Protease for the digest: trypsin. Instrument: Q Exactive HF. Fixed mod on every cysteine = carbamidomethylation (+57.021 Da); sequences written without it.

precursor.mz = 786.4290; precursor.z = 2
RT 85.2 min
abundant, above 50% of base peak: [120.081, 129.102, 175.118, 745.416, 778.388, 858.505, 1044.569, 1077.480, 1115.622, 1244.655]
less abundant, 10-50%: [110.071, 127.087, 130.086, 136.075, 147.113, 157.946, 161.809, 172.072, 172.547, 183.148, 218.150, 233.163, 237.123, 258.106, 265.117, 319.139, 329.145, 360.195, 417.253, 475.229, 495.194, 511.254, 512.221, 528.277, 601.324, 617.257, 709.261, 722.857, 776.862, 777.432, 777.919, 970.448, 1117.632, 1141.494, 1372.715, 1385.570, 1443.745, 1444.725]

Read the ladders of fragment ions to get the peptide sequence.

Precursor (2+) at m/z 786.4290: neutral mass 1570.843 Da.

y series (read from the C-terminus; start 19.018, water plus a proton):
y1 175.118: +156.100 = R
y3 417.253: +242.135 = a gap that may be E + L/I, or K + N (this step gives no order)
y 745.416: +328.163 = a gap, left open
y 858.505: +113.089 = L/I
y 1044.569: +186.064 = W
y 1115.622: +71.053 = A
y 1244.655: +129.033 = E
y 1372.715: +128.060 = Q
y 1443.745: +71.030 = A
Intact peptide (MH+) less the final y ion: 128.11 = K

What the steps support is KAQEAWL<328.163><242.135>R; they leave the rest open. Each L may be isoleucine.

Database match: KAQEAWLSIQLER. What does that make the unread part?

328.163 = SIQ (calculated 328.175)
242.135 = LE (calculated 242.127)
The whole peptide comes to 1570.847 Da, against 1570.843 measured.

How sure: confident
Peak assignments: 175.118: y1 +R, 417.253: y3 +LE, 745.416: y6 +SIQ, 858.505: y7 +L, 1044.569: y8 +W, 1115.622: y9 +A, 1244.655: y10 +E, 1372.715: y11 +Q, 1443.745: y12 +A, 528.277: b5, 511.254: b5-NH3, 777.432: precursor-H2O²⁺, 777.919: precursor-NH3²⁺, 329.145: internal-AQE